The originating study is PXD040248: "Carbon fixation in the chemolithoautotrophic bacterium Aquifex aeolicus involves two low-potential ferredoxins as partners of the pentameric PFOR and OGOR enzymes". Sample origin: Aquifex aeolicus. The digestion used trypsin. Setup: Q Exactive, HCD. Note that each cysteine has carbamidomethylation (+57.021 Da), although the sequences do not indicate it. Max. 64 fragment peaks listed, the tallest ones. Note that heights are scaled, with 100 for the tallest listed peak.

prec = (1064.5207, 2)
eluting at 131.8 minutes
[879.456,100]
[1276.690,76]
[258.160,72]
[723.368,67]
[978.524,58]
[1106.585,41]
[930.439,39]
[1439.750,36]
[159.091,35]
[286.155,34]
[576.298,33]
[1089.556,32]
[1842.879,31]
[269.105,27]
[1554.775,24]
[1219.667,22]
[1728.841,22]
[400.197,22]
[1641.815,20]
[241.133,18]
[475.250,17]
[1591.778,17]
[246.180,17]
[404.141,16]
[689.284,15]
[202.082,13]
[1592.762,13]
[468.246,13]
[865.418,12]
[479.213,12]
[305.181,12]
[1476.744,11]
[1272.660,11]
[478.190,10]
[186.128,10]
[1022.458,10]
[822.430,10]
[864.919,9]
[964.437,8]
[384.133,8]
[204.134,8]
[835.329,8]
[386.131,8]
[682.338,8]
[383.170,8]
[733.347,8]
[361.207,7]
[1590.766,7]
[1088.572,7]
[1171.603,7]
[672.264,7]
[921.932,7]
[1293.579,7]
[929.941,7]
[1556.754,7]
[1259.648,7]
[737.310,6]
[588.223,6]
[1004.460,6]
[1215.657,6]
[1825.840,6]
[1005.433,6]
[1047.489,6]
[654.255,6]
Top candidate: WVNSSDYGLQVGVFTNDVK
Match probability: 0.99
PTMs: none; Elemental formula: C96H142N24O31; Mass error: -0.2 ppm; Share of listed intensity explained: 74%; Bond coverage: 16 of 18; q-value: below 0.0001; Source protein: Aldehyde dehydrogenase (aldH1, O66573); Position in protein: 398-416; Measured neutral mass: 2127.027 Da; Residues whose order the peaks leave open: W1-V2, V18-K19
Interpreted peaks:
  246.180 y2 +VK
  361.207 y3 +D
  475.250 y4 +N
  576.298 y5 +T
  723.368 y6 +F
  822.430 y7 +V
  879.456 y8 +G
  978.524 y9 +V
  1106.585 y10 +Q
  1219.667 y11 +L
  1276.690 y12 +G
  1439.750 y13 +Y
  1554.775 y14 +D
  1641.815 y15 +S
  1728.841 y16 +S
  864.919 y16(2+)
  1842.879 y17 +N
  286.155 b2 +WV
  400.197 b3 +N
  689.284 b6 +SSD
  1022.458 b9 +YGL
  1088.572 y10-H2O
  1089.556 y10-NH3
  1825.840 y17-NH3
  383.170 b3-NH3
  672.264 b6-NH3
  835.329 b7-NH3
  1005.433 b9-NH3
  258.160 a2
  202.082 internal NS
  404.141 internal NSSD
  478.190 internal FTND
  159.091 W immonium
  865.418 y16(2+) iso1